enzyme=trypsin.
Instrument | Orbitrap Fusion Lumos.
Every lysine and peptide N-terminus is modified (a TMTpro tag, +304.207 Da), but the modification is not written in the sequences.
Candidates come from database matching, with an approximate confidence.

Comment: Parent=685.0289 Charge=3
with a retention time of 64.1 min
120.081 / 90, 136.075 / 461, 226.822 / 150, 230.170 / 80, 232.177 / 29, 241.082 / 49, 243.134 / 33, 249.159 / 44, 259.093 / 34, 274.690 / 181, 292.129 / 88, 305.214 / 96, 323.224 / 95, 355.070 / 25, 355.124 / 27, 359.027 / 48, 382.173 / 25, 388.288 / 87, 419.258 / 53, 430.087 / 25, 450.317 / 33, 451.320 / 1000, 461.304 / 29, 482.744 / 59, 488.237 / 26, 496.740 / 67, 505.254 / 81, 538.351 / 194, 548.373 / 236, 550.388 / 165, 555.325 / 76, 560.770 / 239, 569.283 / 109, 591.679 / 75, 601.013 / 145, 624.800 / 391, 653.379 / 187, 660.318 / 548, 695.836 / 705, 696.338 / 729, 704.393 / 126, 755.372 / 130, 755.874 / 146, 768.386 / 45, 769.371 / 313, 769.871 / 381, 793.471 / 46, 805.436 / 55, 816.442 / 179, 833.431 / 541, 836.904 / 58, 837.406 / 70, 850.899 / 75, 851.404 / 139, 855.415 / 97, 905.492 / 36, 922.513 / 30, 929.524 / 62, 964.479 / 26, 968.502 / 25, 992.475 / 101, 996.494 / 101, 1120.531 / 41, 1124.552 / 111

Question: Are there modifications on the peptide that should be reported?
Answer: None.

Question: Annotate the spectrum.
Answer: 136.075 -> imm. Y; 305.214 -> tag ion; 419.258 -> b1+; 451.320 -> y1+; 538.351 -> y2+; 653.379 -> y3+; 704.393 -> b4+; 805.436 -> a5+; 816.442 -> y4+; 833.431 -> b5+; 929.524 -> y5+; 968.502 -> a6+; 996.494 -> b6+; 1124.552 -> b7+

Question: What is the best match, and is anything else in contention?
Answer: NLDGEYQLYDSK
Estimated confidence: 99%
Likely co-fragmented peptide: YGENSHQQAAFYIEENVK (4+), giving 550.388 -> y2+; 768.386 -> b4+; 793.471 -> y4+; 855.415 -> b5+; 922.513 -> y5+; 992.475 -> b6+; 1120.531 -> b7+